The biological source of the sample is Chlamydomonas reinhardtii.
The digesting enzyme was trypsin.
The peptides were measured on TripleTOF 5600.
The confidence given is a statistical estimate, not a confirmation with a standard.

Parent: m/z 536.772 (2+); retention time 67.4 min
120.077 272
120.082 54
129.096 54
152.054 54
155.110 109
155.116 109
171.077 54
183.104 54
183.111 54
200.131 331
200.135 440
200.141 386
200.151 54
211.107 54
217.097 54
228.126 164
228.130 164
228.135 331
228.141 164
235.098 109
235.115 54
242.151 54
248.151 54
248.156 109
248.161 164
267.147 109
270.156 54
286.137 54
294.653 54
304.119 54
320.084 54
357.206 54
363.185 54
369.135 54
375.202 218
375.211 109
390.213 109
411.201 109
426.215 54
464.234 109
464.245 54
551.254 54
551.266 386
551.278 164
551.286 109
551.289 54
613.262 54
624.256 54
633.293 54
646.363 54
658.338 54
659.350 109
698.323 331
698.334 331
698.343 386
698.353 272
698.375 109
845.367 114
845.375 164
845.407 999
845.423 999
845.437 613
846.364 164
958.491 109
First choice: NLFFSTDTK, 0.99
Modifications: none
Bond coverage: 7 of 8
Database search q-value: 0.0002
Order not fixed by the main ion series: T8-K9
Fragment assignments: 120.082 (immonium F) | 200.141 (a(2)) | 211.107 (b(2)-NH3) | 228.135 (b(2)) | 248.161 (y(2)) | 363.185 (y(3)) | 375.202 (b(3)) | 464.234 (y(4)) | 551.266 (y(5)) | 698.334 (y(6)) | 845.407 (y(7)) | 958.491 (y(8))